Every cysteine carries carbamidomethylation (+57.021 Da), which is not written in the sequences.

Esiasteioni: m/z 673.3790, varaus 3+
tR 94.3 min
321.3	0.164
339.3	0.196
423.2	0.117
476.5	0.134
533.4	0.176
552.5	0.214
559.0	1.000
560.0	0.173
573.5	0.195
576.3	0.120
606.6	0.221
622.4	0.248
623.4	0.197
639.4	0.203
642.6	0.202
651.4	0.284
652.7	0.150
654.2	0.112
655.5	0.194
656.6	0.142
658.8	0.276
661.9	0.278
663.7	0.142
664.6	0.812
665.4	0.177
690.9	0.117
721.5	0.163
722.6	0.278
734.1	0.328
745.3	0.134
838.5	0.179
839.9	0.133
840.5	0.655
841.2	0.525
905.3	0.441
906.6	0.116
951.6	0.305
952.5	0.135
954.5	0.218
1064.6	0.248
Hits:
* LQNGLQALLISDLSNVEGK(+6.02) - probable, 90%
Formula: C81[13C]6H150N24O30 | Share of listed intensity explained: 35% | Bonds covered: 8 of 18 | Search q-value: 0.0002 | Protein match: Nardilysin (Nrdc, Q8BHG1) | Position in protein: 115-133 | Precursor neutral mass: 2017.115 Da
Labelled peaks:
321.3	0.164 <y3-H2O>
339.3	0.196 <y3>
423.2	0.117 <?>
476.5	0.134 <b9 2+>
533.4	0.176 <?>
552.5	0.214 <y5>
559.0	1.000 <?>
560.0	0.173 <?>
573.5	0.195 <?>
576.3	0.120 <b11 2+>
606.6	0.221 <?>
622.4	0.248 <?>
623.4	0.197 <?>
639.4	0.203 <y6>
642.6	0.202 <?>
651.4	0.284 <?>
652.7	0.150 <?>
654.2	0.112 <?>
655.5	0.194 <?>
656.6	0.142 <?>
658.8	0.276 <?>
661.9	0.278 <?>
663.7	0.142 <?>
664.6	0.812 <?>
665.4	0.177 <?>
690.9	0.117 <?>
721.5	0.163 <?>
722.6	0.278 <?>
734.1	0.328 <b14 2+>
745.3	0.134 <?>
838.5	0.179 <b8>
839.9	0.133 <?>
840.5	0.655 <b16 2+>
841.2	0.525 <?>
905.3	0.441 <b17 2+>
906.6	0.116 <?>
951.6	0.305 <b9>
952.5	0.135 <b9 M+1>
954.5	0.218 <y9>
1064.6	0.248 <b10>

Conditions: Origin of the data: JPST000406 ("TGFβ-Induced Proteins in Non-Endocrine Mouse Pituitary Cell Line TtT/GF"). Derived from Mus musculus. Experimental condition: strain: TtT/GF; material: cultured cells; silac mix: vehicle (light) and SB431542 TGFβ receptor I inhibitor (heavy); fraction: fraction 4. The proteins had been digested by trypsin. Source instrument: LTQ Orbitrap. The fragment scans are low resolution (about ±0.5 m/z).